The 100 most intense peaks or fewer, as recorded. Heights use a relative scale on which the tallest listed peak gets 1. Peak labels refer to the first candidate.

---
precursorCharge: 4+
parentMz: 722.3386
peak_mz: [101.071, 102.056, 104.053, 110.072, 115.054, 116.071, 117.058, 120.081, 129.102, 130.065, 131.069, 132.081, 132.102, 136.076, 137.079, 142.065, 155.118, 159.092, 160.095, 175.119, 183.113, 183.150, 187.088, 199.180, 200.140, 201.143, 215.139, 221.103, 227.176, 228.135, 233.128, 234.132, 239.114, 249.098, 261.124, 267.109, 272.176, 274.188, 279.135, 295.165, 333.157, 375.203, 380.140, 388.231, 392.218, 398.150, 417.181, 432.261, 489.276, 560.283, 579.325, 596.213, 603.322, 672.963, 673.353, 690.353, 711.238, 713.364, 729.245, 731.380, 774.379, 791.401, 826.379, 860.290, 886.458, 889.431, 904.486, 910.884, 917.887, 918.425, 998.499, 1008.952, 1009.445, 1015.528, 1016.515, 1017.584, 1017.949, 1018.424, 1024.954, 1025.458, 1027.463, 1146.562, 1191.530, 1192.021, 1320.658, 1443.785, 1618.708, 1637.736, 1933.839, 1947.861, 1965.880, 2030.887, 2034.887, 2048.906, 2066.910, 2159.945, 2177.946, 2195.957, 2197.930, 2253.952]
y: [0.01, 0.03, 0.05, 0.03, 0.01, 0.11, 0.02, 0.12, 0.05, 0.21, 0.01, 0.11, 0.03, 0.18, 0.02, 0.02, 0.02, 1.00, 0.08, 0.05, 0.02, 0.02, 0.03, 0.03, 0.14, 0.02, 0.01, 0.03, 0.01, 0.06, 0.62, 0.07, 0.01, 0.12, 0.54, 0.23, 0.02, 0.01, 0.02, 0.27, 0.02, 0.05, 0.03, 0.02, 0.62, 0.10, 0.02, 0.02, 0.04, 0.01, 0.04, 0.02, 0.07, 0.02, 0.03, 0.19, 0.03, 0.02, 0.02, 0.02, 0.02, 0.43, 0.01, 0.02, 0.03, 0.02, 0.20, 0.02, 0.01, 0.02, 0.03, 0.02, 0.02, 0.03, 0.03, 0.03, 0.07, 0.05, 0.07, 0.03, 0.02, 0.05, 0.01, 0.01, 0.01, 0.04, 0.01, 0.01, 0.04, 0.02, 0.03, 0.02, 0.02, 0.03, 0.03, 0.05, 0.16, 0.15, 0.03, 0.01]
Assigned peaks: none
Assignment: unknown

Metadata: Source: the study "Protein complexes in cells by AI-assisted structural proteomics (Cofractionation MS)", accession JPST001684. Origin (species): Bacillus subtilis subsp. subtilis str. 168. Conditions of this sample: strain: 168. Proteolysis: trypsin. Spectra were acquired on Q Exactive.